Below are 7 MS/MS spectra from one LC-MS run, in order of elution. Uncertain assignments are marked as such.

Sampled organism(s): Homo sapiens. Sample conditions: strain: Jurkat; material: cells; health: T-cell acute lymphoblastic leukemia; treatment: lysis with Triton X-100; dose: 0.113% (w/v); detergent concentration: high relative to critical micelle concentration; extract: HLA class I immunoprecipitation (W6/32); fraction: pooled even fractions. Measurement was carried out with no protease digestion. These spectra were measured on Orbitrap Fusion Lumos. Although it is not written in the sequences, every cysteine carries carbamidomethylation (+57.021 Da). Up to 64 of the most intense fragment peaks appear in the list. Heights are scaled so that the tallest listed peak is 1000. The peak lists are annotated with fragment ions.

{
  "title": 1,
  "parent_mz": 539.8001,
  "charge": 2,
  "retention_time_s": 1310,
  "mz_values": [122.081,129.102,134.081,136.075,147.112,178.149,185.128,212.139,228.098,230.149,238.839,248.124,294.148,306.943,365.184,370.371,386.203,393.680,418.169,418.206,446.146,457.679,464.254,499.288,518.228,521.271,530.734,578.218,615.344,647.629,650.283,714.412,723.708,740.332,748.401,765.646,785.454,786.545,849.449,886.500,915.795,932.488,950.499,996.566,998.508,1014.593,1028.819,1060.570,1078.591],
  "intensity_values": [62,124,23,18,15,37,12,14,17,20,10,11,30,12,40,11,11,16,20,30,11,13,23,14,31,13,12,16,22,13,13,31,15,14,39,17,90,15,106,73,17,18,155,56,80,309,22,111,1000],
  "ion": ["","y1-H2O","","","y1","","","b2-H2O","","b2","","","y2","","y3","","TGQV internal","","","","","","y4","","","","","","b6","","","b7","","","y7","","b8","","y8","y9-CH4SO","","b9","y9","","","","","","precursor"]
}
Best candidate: KTTGQVVAM[Oxidation]K (very strong)
Species: Homo sapiens; Neutral mass: 1077.586 Da

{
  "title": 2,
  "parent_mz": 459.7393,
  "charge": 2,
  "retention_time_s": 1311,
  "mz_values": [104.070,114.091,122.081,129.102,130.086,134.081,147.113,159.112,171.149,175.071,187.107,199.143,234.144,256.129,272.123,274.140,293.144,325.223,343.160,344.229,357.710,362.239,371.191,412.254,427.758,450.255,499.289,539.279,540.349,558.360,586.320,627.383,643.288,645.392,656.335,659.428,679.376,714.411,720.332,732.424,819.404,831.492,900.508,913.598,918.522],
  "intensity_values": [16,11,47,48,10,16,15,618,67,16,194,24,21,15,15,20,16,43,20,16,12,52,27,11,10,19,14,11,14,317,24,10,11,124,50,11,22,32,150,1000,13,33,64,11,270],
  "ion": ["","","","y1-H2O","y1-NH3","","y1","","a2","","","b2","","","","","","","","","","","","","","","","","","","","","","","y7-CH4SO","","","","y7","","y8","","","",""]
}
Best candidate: VVGSQGM[Oxidation]PK (moderate)
Neutral mass: 917.464 Da

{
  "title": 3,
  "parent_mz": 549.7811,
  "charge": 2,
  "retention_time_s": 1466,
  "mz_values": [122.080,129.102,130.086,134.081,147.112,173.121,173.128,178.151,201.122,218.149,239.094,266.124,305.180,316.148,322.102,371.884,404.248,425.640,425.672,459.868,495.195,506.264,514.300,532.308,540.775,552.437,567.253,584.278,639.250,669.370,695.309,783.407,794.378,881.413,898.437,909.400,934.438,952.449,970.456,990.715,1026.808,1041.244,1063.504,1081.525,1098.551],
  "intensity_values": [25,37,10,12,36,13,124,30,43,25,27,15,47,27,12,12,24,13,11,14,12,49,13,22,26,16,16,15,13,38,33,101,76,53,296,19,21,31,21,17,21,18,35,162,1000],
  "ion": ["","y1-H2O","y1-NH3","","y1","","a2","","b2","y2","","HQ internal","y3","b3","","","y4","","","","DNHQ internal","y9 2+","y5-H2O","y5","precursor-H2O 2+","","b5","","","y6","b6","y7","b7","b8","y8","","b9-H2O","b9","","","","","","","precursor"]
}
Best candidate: SLDNHQVSAK (very strong)
Species: Homo sapiens; Neutral mass: 1097.548 Da

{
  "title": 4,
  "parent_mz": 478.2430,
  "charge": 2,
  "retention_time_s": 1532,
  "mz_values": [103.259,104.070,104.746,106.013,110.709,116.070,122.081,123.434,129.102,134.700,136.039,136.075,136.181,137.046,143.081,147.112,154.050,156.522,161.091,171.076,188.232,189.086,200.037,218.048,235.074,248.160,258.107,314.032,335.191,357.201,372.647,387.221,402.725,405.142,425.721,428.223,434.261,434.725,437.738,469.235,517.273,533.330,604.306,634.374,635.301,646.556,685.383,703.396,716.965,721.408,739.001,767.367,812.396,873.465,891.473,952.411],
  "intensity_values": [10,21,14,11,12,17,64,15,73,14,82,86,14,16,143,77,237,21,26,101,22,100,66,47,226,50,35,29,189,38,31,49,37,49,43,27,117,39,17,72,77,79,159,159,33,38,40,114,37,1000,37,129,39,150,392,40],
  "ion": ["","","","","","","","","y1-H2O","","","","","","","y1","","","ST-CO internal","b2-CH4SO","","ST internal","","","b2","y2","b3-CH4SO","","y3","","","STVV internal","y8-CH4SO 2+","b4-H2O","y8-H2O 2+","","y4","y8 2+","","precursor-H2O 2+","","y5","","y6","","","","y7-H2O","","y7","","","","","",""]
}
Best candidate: SM[Oxidation]STVVSTK (very strong)
Species: Homo sapiens; Neutral mass: 954.471 Da

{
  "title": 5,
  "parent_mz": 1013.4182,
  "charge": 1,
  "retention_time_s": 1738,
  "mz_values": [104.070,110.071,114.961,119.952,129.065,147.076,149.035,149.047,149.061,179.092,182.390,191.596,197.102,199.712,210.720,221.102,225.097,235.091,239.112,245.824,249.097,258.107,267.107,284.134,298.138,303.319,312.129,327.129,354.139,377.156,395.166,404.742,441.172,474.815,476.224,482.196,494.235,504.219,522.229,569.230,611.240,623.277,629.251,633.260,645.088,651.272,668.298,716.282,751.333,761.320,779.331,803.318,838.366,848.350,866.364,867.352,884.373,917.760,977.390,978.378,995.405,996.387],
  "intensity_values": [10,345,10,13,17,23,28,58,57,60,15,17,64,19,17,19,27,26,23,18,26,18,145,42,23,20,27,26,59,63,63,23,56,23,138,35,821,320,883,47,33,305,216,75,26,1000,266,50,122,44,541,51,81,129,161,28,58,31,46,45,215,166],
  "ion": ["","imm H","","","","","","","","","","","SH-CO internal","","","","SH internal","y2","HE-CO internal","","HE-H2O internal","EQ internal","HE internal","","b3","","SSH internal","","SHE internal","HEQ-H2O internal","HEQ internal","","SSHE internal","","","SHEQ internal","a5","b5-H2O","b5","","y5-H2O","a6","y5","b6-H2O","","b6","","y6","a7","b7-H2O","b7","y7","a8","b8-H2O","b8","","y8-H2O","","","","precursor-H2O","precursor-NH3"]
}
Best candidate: [Gln->pyro-Glu]-QVSSHEQSE (very strong)
Species: Homo sapiens; Neutral mass: 1012.411 Da

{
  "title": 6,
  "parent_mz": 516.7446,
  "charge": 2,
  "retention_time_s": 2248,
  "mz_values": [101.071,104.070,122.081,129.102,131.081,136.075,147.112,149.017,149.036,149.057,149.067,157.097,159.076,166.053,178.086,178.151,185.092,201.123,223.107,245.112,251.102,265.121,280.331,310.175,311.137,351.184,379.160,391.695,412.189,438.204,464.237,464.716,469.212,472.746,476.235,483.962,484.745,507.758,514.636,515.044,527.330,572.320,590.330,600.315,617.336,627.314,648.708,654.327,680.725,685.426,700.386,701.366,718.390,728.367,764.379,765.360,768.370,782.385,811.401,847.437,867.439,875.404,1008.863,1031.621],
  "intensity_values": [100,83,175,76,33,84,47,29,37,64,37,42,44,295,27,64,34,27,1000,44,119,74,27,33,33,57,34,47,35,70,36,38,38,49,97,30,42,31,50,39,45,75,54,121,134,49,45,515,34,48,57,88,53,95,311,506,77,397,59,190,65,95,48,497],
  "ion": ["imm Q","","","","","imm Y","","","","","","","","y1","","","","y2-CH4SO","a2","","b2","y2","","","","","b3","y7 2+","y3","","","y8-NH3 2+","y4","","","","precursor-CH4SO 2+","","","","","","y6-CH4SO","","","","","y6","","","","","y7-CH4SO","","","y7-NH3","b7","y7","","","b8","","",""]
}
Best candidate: SYQGKGFVM[Oxidation] (very strong)
Species: Homo sapiens; Neutral mass: 1031.475 Da

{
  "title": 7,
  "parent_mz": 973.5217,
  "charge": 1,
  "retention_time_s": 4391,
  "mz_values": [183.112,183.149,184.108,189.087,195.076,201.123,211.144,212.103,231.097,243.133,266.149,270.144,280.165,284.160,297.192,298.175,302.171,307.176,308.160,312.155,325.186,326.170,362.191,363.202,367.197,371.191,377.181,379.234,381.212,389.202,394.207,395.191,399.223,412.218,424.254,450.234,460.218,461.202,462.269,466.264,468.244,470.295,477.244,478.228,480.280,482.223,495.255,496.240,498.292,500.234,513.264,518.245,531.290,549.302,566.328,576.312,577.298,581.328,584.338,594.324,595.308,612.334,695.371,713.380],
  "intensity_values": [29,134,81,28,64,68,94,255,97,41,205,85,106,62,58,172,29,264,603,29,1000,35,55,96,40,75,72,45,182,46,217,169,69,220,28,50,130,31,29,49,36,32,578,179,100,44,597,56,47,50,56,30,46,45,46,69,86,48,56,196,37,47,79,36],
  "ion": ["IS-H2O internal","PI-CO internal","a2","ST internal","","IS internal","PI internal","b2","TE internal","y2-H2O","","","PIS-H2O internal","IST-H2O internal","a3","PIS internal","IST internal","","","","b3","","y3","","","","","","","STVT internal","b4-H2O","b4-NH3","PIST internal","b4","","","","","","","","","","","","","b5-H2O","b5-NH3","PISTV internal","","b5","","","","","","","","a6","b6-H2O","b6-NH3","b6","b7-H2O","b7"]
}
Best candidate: NPISTVTEL (very strong)
Species: Homo sapiens; Neutral mass: 972.514 Da